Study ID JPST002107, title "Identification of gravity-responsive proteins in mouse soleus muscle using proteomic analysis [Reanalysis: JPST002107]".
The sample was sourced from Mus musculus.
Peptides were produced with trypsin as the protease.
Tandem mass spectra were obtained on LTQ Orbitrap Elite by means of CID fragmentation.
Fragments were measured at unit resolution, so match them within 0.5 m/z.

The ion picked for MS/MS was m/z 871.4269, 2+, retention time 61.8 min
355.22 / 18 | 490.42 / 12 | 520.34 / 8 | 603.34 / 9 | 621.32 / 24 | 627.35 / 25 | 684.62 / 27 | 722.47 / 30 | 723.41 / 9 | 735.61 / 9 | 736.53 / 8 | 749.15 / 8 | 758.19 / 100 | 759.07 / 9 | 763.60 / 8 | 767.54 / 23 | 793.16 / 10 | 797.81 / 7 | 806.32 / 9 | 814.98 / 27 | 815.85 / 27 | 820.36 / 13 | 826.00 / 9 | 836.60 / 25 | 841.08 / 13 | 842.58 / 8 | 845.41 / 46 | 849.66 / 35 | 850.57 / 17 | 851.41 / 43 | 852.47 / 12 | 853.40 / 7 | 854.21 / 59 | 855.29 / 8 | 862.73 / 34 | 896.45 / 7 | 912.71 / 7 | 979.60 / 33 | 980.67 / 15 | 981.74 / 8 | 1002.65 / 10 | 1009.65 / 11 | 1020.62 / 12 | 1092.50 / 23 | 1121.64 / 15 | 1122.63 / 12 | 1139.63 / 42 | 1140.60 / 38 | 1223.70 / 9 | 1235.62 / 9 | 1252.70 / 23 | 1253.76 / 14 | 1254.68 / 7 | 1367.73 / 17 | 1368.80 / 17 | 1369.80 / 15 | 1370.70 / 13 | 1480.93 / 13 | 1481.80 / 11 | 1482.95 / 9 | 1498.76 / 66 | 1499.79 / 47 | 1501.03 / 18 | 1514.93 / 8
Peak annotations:
ion	m/z
y3-H2O	355.22
b4 or y8^2	490.42
y4	520.34
b5	603.34
y5	621.32
y11^2	684.62
y6	722.47
y6 13C	723.41
y12-H2O^2	749.15
y12^2	758.19
b6	763.60
y13^2	814.98
y7	851.41
y7 13C	852.47
p-H2O^2	862.73
y8	979.60
y8 13C	980.67
b8	1020.62
b9	1121.64
y9	1139.63
y9 13C	1140.60
y10-NH3	1235.62
y10	1252.70
y10 13C	1253.76
y11	1367.73
y11 13C	1368.80
b12	1498.76
b12 13C	1499.79
y12	1514.93
Top hit: LNFDLC[Carbamidomethyl]KETTFEPK [very high]
Formula: C78H120N18O25S; Theoretical neutral mass: 1740.8393 Da; Intensity explained: 57%; Protein match: Myosin-binding protein C, slow-type (Mybpc1, A0A571BEN1); Residues: 656-669; Species: Mus musculus; Neutral mass: 1740.839 Da; Order taken from the database: F11-E12, P13-K14